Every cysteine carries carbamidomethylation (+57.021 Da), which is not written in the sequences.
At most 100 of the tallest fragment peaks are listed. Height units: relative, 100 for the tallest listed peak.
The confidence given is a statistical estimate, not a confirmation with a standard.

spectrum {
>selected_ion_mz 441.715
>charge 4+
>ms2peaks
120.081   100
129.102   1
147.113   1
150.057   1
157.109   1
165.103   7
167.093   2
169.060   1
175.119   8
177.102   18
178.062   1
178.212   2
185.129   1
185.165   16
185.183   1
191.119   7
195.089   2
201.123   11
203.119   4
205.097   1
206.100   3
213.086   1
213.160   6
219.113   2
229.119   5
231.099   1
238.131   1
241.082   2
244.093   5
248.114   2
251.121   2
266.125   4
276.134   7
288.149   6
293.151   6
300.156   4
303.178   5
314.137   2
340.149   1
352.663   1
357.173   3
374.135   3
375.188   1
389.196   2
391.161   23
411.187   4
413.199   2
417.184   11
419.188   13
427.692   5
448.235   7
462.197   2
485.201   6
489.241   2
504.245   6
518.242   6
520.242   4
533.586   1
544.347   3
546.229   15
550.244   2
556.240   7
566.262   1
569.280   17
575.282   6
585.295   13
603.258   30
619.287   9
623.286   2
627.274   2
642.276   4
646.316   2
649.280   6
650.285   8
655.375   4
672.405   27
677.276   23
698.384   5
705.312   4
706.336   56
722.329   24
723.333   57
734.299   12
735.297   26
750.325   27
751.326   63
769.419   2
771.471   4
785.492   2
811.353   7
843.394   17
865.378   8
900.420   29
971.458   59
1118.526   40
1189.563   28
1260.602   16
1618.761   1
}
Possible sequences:
#1 FQDLAAFAGHHEHQR - very high, 99%
Matched intensity: 48%
Bonds covered: 12 of 14
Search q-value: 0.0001
Observed mass: 1762.831 Da
Residues whose order the peaks leave open: F1-Q2, E12-H13
Fragment assignments: 120.081 (immonium F) | 157.109 (y1-H2O) | 167.093 (internal GH-CO) | 175.119 (y1) | 185.129 (internal LA) | 191.119 (internal AF-CO) | 195.089 (internal GH) | 201.123 (internal DL-CO) | 219.113 (internal AF) | 229.119 (internal DL) | 238.131 (internal HQ-CO) | 244.093 (internal QD) | 266.125 (internal HQ) | 276.134 (b2) | 300.156 (internal DLA) | 303.178 (y2) | 374.135 (b3-NH3) | 391.161 (b3) | 413.199 (y6-H2O(2+)) | 504.245 (b4) | 569.280 (y4) | 575.282 (b5) | 646.316 (b6) | 706.336 (y5) | 722.329 (b13-H2O(2+)) | 843.394 (y6) | 900.420 (y7) | 971.458 (y8) | 1118.526 (y9) | 1189.563 (y10) | 1260.602 (y11)

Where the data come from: The study's record names Spodoptera frugiperda and Trichoplusia ni. Experimental condition: strain: High Five; material: cells; extract: tryptic peptides, high pH reversed-phase prefractionated; method: MaxQuant Andromeda peak list, HCD FTMS. The enzyme used for digestion was trypsin. Multiply charged fragments may be listed at their singly charged m/z, since the data were charge-deconvoluted.